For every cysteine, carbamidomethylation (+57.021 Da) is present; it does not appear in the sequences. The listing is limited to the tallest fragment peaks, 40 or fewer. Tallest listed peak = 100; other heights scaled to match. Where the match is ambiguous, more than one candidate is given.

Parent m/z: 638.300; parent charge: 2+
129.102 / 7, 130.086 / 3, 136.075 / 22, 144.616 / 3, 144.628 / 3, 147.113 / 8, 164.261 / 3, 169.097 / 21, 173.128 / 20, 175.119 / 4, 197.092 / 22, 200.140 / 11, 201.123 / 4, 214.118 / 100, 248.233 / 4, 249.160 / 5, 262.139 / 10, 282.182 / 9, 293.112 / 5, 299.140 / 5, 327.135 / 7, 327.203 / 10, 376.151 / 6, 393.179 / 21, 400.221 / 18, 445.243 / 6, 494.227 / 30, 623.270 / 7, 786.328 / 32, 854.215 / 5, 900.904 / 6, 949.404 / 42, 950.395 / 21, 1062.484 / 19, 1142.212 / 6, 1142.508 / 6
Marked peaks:
147.113,y1 +K
262.139,y2 +D
393.179,y3 +M
494.227,y4 +T
623.270,y5 +E
786.328,y6 +Y
949.404,y7 +Y
1062.484,y8 +I
214.118,b2 +VN
327.203,b3 +I
129.102,y1-H2O
130.086,y1-NH3
376.151,y3-NH3
197.092,b2-NH3
293.112,internal YE
299.140,internal YY-CO
327.135,internal YY
136.075,Imm-Y
Candidate peptides:
1) VNIYYETMDK [99%]
Monoisotopic mass: 1274.5853 Da
Matched intensity: 69%
Backbone bonds with an ion: 8 of 9
Taxon: Homo sapiens
Precursor neutral mass: 1274.585 Da
Stretches of unproven order: V1-N2

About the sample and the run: Organism of origin: Homo sapiens. Precursor fragmentation: HCD.